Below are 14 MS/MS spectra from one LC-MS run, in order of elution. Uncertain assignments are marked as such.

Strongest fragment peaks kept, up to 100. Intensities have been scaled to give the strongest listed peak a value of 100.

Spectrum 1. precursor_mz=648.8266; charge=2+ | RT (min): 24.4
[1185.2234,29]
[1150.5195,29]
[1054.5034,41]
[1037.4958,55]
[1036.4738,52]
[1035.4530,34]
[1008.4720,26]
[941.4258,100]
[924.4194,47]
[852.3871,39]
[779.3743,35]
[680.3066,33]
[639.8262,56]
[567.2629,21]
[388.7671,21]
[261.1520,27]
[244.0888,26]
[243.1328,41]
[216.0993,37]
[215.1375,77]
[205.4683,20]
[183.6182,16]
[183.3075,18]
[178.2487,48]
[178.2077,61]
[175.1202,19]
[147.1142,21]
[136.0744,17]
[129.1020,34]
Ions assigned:
mz,ion
147.11,y1 +K
261.15,y2 +N
941.43,y9
1054.50,y10 +I
243.13,b2 +EL
852.39,b8
1036.47,b10 +AL
1150.52,b11 +N
129.10,y1-H2O
924.42,y9-NH3
1037.50,y10-NH3
215.14,a2
639.83,p-H2O^2
Sequence: ELISNASDALNK with a sodium ion in place of a proton (+21.982 Da); the site is not settled 0.40

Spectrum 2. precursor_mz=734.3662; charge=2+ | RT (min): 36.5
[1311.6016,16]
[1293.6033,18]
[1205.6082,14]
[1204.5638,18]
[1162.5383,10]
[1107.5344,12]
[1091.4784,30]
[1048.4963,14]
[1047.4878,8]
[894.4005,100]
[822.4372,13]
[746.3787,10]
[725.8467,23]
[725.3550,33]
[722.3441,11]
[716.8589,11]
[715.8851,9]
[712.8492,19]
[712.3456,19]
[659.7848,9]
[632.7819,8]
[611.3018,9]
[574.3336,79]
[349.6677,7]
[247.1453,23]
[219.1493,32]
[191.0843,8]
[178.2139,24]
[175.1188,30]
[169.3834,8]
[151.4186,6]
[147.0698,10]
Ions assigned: none made
Sequence: no peptide assigned

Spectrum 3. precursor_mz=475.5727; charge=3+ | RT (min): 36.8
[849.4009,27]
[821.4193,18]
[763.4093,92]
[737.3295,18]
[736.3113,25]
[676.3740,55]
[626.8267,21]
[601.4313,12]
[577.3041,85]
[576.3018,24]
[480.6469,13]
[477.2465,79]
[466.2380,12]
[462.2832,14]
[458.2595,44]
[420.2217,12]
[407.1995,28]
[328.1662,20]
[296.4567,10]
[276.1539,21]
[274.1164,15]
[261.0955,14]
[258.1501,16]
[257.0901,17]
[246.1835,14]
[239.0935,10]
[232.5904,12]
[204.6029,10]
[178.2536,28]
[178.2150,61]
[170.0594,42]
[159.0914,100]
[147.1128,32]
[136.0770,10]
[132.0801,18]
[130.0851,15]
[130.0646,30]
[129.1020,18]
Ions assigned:
mz,ion
420.22,y4
477.25,y5 +G
576.30,y6 +V
577.30,y11^2
626.83,y12^2 +V
736.31,b7
849.40,b8 +L
Sequence: GDVDDIVLVGGSTR and a sodium ion in place of a proton (+21.982 Da), position not fixed by the fragments 0.40

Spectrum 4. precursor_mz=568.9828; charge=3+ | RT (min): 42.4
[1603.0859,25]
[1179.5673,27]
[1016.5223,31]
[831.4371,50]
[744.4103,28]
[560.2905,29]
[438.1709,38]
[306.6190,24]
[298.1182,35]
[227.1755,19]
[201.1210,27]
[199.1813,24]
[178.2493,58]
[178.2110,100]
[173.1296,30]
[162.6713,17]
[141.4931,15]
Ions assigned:
mz,ion
744.41,y6
831.44,y7 +S
1016.52,y9 +NA
1179.57,y10 +Y
227.18,b2 +LL
199.18,a2
Sequence: LLTVVYNASNNELVR 0.90
Source protein: Uncharacterized protein (I4F81_010330, A0ACC3CCD9) | Protein positions: 78-92

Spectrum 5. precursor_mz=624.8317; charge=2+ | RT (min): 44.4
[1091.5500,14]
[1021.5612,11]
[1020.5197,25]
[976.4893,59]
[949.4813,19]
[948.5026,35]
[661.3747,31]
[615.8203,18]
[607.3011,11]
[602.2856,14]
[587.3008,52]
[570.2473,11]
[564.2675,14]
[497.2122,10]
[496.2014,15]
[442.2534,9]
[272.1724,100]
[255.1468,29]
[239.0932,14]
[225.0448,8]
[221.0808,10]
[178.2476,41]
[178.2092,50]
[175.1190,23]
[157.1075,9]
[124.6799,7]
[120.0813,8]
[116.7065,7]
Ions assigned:
mz,ion
175.12,y1 +R
272.17,y2 +P
661.37,y5 +LFE
1020.52,y8 +PFD
1091.55,y9 +A
587.30,b5
976.49,b8 +LFE
157.11,y1-H2O
255.15,y2-NH3
948.50,a8
615.82,p-NH3^2
120.08,imm(F)
Sequence: RAPFDLFEPR with an M+1 precursor 0.99

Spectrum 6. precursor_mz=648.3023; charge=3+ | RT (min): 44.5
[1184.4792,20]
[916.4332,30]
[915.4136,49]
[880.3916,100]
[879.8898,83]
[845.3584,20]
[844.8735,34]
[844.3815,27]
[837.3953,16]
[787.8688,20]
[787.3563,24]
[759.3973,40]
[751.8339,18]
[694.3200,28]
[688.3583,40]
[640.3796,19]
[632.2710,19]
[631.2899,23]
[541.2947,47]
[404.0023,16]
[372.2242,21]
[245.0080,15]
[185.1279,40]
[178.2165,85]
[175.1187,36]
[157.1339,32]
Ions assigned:
mz,ion
175.12,y1 +R
541.29,y5
688.36,y6 +F
759.40,y7 +A
694.32,y12^2
751.83,y13^2 +D
787.36,y14^2 +A
844.38,y15^2 +N
879.89,y16^2 +A
915.41,y17^2 +A
185.13,b2 +LA
916.43,b9-NH3
157.13,a2
880.39,y16^2 M+1
Sequence: LAANADMFVNDAFGTAHR + a sodium ion in place of a proton (+21.982 Da) (site open) 0.90

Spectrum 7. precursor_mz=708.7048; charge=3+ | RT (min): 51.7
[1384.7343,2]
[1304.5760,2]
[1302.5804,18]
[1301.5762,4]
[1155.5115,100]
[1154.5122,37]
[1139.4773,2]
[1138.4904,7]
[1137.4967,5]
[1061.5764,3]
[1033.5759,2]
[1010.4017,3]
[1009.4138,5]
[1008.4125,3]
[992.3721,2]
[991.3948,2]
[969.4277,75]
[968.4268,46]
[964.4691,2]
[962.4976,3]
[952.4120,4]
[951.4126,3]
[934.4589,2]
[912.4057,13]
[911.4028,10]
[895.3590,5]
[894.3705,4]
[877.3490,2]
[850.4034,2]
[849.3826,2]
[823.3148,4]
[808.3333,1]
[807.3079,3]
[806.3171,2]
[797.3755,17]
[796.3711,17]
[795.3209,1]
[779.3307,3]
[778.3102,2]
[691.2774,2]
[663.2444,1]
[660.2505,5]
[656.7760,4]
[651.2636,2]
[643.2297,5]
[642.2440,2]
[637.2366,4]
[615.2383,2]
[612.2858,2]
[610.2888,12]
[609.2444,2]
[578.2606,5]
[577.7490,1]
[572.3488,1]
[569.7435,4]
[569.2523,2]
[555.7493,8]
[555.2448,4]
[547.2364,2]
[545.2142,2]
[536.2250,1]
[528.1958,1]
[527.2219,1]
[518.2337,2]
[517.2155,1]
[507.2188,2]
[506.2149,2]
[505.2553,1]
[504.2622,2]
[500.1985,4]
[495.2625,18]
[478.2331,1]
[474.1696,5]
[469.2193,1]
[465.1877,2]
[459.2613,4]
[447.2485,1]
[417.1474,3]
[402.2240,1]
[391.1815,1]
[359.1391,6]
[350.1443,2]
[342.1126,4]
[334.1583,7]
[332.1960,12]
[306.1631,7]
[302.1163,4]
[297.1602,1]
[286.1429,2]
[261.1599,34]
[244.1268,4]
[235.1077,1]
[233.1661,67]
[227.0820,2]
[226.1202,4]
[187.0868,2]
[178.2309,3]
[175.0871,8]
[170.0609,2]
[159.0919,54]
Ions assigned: none made
Sequence: no confident match

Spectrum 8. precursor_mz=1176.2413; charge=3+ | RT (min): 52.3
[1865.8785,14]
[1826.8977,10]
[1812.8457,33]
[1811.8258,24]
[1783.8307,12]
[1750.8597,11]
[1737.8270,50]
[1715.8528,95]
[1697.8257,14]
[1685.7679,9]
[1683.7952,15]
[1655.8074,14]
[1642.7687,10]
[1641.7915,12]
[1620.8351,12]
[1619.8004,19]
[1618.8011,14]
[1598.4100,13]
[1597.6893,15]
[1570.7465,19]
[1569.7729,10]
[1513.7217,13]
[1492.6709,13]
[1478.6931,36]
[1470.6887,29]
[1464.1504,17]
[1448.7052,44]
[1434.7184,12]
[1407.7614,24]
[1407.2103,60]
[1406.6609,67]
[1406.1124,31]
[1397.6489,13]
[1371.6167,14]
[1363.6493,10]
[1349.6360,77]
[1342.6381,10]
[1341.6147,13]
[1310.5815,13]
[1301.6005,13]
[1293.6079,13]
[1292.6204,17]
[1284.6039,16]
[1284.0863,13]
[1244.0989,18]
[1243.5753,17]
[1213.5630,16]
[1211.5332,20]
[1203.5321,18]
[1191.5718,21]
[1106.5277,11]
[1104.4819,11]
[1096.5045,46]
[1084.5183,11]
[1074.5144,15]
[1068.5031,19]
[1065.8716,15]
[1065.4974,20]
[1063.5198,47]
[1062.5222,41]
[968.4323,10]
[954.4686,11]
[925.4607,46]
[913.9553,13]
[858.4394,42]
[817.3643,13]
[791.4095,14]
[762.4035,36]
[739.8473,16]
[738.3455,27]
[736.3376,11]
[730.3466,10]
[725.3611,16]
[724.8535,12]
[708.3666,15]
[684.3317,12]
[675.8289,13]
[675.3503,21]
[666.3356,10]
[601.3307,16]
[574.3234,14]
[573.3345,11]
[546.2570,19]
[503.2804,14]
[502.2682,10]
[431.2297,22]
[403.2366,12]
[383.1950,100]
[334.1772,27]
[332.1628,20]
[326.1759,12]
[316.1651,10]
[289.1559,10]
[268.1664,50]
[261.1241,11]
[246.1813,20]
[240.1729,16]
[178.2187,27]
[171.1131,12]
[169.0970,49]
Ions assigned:
mz,ion
246.18,y2 +VK
503.28,y4 +QE
574.32,y5 +A
762.40,y7 +ST
925.46,y8 +Y
1062.52,y9 +H
1191.57,y10 +E
1292.62,y11 +T
1349.64,y12 +G
1448.71,y13 +V
724.85,y13^2
1618.80,y15 +GI
1715.85,y16 +P
858.44,y16^2
171.11,b2 +GI
334.18,b3 +Y
431.23,b4 +P
502.27,b5 +A
601.33,b6 +V
738.35,b7 +D[Cation:Na]
1063.52,b10 +PLD
1683.80,b16
1811.83,b17 +Q
1697.83,y16-H2O
1826.90,y17-NH3
913.96,y17-NH3^2
316.17,b3-H2O
403.24,a4
1655.81,a16
268.17,internal PAV
332.16,internal YPA
725.36,y13^2 M+1
1619.80,y15 M+1
Sequence: GIYPAVDPLDSTSTMLQPGIVGTEHYSTAQEVK with a sodium ion in place of a proton (+21.982 Da) (unlocalised) 0.90

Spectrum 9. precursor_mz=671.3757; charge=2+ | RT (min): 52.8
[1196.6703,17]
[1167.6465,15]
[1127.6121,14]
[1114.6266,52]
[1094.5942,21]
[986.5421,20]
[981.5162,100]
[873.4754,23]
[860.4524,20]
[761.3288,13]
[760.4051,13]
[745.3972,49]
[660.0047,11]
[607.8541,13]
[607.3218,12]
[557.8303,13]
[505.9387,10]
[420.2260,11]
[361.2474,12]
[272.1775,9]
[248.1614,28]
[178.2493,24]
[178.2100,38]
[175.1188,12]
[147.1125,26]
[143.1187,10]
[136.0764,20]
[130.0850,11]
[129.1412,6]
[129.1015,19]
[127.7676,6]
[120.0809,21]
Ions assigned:
mz,ion
147.11,y1 +K
248.16,y2 +T
361.25,y3 +I
760.41,y6 +VYD[Cation:Na]
873.48,y7 +L
986.54,y8 +L
1114.63,y10 +GA
981.52,b10
1094.59,b11 +I
129.10,y1-H2O
130.09,y1-NH3
1196.67,y11-NH3
136.08,imm(Y)
Sequence: GAVGALLVYDITK plus a sodium ion in place of a proton (+21.982 Da), site not determined 0.90
Source protein: Uncharacterized protein (I4F81_011293, A0ACC3CFD5) | Protein positions: 83-95

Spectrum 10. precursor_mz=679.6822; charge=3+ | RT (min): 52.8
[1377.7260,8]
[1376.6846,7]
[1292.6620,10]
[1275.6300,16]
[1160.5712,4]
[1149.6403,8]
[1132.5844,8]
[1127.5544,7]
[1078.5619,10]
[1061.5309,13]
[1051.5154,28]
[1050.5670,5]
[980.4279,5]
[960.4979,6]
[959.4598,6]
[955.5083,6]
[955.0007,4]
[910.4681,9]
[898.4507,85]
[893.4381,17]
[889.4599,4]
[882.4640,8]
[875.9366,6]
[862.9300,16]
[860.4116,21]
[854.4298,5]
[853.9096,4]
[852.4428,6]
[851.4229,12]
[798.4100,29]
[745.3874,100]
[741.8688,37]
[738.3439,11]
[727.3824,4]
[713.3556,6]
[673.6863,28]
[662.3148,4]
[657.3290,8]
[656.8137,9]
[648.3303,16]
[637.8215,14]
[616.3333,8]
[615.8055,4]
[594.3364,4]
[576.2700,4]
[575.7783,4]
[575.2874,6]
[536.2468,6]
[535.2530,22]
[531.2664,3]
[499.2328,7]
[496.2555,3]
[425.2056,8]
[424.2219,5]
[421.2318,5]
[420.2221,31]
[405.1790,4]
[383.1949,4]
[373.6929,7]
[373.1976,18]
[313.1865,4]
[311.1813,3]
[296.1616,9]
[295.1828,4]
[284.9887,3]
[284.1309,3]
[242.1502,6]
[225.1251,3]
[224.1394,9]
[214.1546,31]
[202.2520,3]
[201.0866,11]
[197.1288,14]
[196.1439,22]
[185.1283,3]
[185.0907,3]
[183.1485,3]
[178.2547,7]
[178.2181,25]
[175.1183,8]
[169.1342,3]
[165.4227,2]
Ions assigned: none made
Sequence: unknown

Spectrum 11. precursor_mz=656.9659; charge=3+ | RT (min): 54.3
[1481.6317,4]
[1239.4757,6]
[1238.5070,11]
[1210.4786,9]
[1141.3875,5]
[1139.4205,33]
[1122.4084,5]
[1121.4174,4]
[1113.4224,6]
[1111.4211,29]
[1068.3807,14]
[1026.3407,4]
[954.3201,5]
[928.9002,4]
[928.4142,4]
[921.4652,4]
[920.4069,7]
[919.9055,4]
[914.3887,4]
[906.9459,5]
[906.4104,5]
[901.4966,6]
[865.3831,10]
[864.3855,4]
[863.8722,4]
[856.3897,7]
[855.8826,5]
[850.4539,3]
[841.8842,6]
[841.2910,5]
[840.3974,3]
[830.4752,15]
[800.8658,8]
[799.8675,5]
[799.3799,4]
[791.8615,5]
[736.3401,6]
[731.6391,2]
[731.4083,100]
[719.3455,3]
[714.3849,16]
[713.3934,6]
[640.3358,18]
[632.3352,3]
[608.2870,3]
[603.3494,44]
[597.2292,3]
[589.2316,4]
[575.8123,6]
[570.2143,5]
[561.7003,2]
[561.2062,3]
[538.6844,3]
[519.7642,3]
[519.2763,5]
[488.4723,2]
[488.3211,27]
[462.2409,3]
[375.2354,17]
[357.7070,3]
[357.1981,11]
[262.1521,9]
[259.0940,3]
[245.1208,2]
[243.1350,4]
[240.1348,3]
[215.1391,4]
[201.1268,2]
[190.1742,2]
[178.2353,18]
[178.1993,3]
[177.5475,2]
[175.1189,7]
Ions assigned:
mz,ion
175.12,y1 +R
375.24,y3 +VT
488.32,y4 +L
830.48,y8
901.50,y9 +A
920.41,y19^2
1068.38,b11
1139.42,b12 +A
1121.42,b12-H2O
1111.42,a12
240.13,internal AAP
Sequence: EDEEGSEGAAAAAPSSLVTR with a sodium ion in place of a proton (+21.982 Da) (unlocalised) 0.40

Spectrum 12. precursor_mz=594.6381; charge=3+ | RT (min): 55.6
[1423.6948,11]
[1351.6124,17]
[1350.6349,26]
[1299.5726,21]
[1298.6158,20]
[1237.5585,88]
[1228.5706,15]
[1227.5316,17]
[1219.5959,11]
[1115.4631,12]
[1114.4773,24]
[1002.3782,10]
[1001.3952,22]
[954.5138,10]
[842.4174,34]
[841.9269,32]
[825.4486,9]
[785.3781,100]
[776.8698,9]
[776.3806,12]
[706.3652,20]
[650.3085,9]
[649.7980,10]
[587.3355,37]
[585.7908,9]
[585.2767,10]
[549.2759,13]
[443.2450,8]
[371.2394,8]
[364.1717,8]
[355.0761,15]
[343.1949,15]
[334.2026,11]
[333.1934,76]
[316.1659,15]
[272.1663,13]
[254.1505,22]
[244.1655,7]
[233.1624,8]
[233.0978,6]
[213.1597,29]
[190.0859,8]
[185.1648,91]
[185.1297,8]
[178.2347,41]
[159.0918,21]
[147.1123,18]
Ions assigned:
mz,ion
147.11,y1 +K
333.19,y2 +W
549.28,y4 +TD
1001.40,y8
1114.48,y9 +L
1227.53,y10 +L
649.80,y11^2 +A
785.38,y14^2 +GTL
841.93,y15^2 +L
213.16,b2 +VL
316.17,y2-NH3
776.38,y14-H2O^2
776.87,y14-NH3^2
185.16,a2
185.13,internal LA
159.09,imm(W)
Sequence: VLGTLALLDEGETDWK plus a sodium ion in place of a proton (+21.982 Da), site not determined 0.90
Source protein: Uncharacterized protein (I4F81_012472, A0ACC3CIR9) | Protein positions: 206-221

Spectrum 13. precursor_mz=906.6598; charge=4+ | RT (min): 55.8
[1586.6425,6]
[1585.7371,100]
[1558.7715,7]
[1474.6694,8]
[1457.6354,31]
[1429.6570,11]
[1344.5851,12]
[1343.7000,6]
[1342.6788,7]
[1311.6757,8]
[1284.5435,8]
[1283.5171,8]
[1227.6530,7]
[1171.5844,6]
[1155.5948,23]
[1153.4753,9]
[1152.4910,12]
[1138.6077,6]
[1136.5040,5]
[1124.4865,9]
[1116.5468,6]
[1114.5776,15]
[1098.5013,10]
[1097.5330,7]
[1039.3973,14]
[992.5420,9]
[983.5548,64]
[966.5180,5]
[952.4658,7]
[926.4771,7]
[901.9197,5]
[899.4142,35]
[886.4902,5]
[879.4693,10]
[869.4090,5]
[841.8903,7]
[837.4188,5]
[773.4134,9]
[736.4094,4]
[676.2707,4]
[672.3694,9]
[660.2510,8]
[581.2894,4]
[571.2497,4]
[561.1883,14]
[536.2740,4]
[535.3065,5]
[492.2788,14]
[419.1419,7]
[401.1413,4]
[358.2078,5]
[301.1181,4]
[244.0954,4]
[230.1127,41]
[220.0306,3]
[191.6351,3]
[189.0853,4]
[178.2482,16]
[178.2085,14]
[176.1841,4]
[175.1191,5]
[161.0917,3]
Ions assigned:
mz,ion
535.31,y5
672.37,y6 +H
773.41,y7 +T
886.49,y8 +L
983.55,y9 +P
492.28,y9^2
1114.58,y10 +M
1227.65,y11 +L
1342.68,y12 +D
1558.77,y14 +SE
1097.53,y20^2
189.09,b2 +TS
419.14,b4 +DD
1039.40,b11
1152.49,b12 +I
1283.52,b13 +M
966.52,y9-NH3
161.09,a2
1124.49,a12
Sequence: TSDDLGAGDQGIMFGYATNESEDLMPLTHSLSTK and a sodium ion in place of a proton (+21.982 Da), position not fixed by the fragments 0.40

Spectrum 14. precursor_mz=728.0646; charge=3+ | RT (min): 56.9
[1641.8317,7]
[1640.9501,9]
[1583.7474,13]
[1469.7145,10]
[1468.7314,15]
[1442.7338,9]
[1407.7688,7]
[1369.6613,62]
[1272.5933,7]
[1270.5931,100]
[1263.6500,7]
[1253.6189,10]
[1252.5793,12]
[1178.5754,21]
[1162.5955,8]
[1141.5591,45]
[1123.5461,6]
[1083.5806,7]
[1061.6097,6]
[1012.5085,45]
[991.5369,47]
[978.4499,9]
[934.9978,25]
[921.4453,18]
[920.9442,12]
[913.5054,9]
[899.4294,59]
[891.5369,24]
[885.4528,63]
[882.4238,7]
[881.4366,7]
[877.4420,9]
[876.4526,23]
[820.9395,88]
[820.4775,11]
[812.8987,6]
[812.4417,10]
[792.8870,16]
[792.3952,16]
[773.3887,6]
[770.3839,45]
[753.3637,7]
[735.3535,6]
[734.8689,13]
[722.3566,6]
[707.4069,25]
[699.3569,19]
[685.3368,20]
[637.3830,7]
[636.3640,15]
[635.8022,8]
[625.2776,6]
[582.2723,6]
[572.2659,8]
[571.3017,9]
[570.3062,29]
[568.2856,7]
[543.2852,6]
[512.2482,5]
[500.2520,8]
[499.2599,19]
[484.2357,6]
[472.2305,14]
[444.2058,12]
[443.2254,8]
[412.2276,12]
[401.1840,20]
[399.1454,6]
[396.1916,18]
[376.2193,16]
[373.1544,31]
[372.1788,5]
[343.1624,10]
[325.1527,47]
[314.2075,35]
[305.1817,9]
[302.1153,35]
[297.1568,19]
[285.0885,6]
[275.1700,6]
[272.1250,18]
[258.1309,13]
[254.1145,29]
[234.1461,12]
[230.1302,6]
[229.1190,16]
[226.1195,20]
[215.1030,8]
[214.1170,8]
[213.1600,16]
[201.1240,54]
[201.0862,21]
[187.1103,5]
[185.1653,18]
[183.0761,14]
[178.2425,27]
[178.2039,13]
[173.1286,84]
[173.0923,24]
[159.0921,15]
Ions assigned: none made
Sequence: no peptide assigned

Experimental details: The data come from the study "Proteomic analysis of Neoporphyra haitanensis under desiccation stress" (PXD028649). In terms of species, the sample is from Pyropia haitanensis. The sample: material: thalli; treatment: hydrated (control). Peptides were produced with trypsin as the protease. Instrument used: Orbitrap Fusion Lumos. Fragmentation used: HCD.